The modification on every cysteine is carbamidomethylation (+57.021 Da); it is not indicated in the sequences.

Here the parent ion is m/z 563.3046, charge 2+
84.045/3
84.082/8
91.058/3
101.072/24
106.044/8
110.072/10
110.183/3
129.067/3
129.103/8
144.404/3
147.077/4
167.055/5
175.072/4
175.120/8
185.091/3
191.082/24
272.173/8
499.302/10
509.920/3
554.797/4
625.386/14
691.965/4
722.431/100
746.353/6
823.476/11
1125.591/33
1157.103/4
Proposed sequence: SSQTPPQKPR (confidence 0.99)
Mods: none
Protein: D-alanine--D-alanine ligase (ddl, A0ABY3YZ19)
Residues: 2-11
Stretches of unproven order: P6-K8
Assignments: 175.12: y1, 272.17: y2, 625.39: y5, 722.43: y6, 823.48: y7, 175.07: b2, 147.08: a2, 554.80: parent-17^2, 84.05: Q-17 immonium, 84.08: K-17 immonium, 101.07: Q immonium

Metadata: The material is from Streptomyces rimosus subsp. rimosus. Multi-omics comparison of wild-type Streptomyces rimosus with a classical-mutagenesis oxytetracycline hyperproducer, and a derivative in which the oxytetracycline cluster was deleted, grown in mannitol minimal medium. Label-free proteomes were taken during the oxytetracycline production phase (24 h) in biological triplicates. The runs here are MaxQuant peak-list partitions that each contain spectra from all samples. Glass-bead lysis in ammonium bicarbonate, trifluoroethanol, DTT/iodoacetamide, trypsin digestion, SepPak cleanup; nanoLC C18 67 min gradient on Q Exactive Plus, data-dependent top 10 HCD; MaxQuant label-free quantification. Cleavage enzyme: trypsin. Fragment m/z values are singly charged equivalents where a charge could be assigned, and as recorded otherwise.